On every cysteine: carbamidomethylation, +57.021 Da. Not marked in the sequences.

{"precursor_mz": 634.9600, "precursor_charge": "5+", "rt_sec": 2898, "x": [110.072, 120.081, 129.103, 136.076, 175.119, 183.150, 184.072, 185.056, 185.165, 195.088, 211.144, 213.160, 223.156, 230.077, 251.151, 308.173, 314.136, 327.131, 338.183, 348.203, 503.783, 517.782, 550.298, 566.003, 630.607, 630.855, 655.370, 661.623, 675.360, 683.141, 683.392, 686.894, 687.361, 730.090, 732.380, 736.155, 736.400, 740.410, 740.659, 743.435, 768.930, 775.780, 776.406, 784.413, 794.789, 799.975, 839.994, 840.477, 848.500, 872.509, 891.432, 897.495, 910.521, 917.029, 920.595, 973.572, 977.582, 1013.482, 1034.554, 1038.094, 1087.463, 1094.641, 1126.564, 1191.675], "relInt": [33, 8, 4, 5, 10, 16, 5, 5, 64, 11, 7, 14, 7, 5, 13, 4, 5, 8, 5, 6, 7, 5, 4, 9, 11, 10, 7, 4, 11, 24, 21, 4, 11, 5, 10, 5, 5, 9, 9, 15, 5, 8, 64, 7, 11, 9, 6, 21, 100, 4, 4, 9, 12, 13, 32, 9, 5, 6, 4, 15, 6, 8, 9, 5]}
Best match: VINDPIHGHIELHPLLVRIIDTPQFQR - 99%
PTMs: none | Elemental formula: C145H232N42O38 | Calculated monoisotopic mass: 3169.7513 Da | Mass error: +3.9 ppm | Backbone bonds with an ion: 17 of 26 | From protein: Deoxynucleoside triphosphate triphosphohydrolase SAMHD1 (SAMHD1, Q9Y3Z3) | Position in protein: 117-143 | Order taken from the database: V1-I2, N3-D4, P5-I6, V17-I20, P23-Q26
Peaks accounted for: 110.072 imm H, 120.081 imm F, 175.119 y1, 183.150 internal PI-CO, 185.165 a2, 195.088 internal HG, 211.144 internal PI, 213.160 b2, 223.156 internal IH-CO, 230.077 internal ND, 251.151 internal IH, 308.173 internal IHG, 314.136 internal DTP, 327.131 internal NDP, 338.183 y5++, 348.203 internal PIH, 550.298 y9-H2O++, 566.003 y14+++, 655.370 internal PIHGHI, 675.360 y5, 686.894 y11++, 730.090 y18+++, 743.435 y12++, 775.780 y19+++, 776.406 y6, 794.789 y20+++, 799.975 y13++, 839.994 y14-NH3++, 840.477 y21+++, 848.500 y14++, 891.432 y7, 910.521 y23+++, 917.029 y15++, 973.572 y16++, 1038.094 y17++, 1094.641 y18++, 1191.675 y20++

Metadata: The biological material was derived from Homo sapiens. The protease used was trypsin. Fragmented using HCD.